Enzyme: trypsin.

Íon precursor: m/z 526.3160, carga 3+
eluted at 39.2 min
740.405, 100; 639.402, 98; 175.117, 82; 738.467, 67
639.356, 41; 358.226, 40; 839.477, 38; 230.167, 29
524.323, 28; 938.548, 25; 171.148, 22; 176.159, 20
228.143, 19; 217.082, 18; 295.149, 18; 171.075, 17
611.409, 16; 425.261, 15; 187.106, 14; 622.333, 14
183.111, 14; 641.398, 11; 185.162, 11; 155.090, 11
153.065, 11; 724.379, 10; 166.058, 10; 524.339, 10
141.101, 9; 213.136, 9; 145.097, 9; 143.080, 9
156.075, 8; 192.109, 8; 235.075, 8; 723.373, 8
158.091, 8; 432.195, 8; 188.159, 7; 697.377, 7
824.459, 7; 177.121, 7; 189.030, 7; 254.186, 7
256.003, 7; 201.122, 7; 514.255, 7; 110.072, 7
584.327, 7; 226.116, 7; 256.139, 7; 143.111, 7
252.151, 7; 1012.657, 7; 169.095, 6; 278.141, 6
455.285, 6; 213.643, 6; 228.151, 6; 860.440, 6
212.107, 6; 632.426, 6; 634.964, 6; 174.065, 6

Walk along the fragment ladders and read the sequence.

Given a precursor m/z of 526.3160 and a charge of 3+, the neutral mass equals 1575.926 Da.

The y ions, taken from the C-terminus, build up from water plus a proton (19.018):
y1 175.117: +156.099 = R
y3 425.261: +250.144 = a gap that could be H + L/I
y4 524.323: +99.062 = V
y5 639.356: +115.033 = D
y6 740.405: +101.049 = T
y7 839.477: +99.072 = V
y8 938.548: +99.071 = V
From: last y ion; to: whole peptide (MH+); difference: 638.39 = an open gap

Take a proton (1.007) as the start and read the b series from the N-terminus:
b1 358.226: +357.219 = Q with the terminal +229.16
b2 455.285: +97.059 = P
b4 639.402: +184.117 = a gap that could be A + L/I
b5 738.467: +99.065 = V

Result: [+229.1629]-QP{184.117}VVTDV{250.144}R, incomplete where a mass is shown.

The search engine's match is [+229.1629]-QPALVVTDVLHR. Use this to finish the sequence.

- AL: calculated 184.121, observed 184.117
- LH: calculated 250.143, observed 250.144
The peptide's calculated mass is 1575.930 Da.

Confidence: 99%
Ion assignments:
y1	175.117
y3	425.261
y3 2+	213.136
y4	524.323
y5	639.356
y6	740.405
y7	839.477
y8	938.548
b1	358.226
b2	455.285
b4	639.402
b5	738.467
y1-NH3	158.091
y2-NH3	295.149
y5-NH3	622.333
y6-NH3	723.373
a4	611.409
PA-CO internal	141.101
PA internal	169.095
VT-H2O internal	183.111
VT internal	201.122
TD internal	217.082
immonium H	110.072